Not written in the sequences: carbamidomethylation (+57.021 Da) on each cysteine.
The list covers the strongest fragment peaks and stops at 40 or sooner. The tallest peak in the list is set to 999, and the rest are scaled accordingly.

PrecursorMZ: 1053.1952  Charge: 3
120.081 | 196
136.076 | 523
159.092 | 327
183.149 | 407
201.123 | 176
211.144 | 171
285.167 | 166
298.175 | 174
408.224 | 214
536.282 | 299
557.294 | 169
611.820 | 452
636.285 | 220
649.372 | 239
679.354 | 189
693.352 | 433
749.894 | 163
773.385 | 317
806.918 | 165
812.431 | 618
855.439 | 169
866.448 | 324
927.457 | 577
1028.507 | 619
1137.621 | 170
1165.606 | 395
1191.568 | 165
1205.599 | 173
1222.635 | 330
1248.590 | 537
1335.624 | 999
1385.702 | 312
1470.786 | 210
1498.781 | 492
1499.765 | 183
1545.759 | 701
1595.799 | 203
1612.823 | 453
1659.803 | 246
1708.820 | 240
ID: QRPGQGLEWIGYINPGNGYTKYNEKFK (prob. 0.90)
Modifications: none
Chemical formula: C145H213N39O41
Monoisotopic mass: 3156.5781 Da
Share of listed intensity explained: 53%
Cleavages seen: 8 of 26
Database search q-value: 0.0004
Observed mass: 3156.564 Da
Peak labels: 1545.759 y13+; 773.385 y13++; 1659.803 y14+; 285.167 b2+; 866.448 b8+; 1165.606 b10+; 1222.635 b11+; 611.820 b11++; 1385.702 b12+; 693.352 b12++; 1498.781 b13+; 749.894 b13++; 1612.823 b14+; 806.918 b14++; 855.439 b15++; 1205.599 b11-NH3+; 1595.799 b14-NH3+; 1137.621 a10+; 1470.786 a13+; 120.081 immonium F; 136.076 immonium Y; 159.092 immonium W

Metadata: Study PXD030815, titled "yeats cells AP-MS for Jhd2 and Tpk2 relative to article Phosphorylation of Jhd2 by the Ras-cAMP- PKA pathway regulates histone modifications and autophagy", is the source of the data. Sample: Saccharomyces cerevisiae. Sample conditions: material: affinity-purified protein complexes from cell lysate; medium: YPD rich medium; time: grown to OD600 1.0; extract: anti-FLAG or IgG bead affinity purification, on-bead trypsin digest. Proteolysis was carried out with trypsin. Instrument = Q Exactive HF; fragmentation = HCD.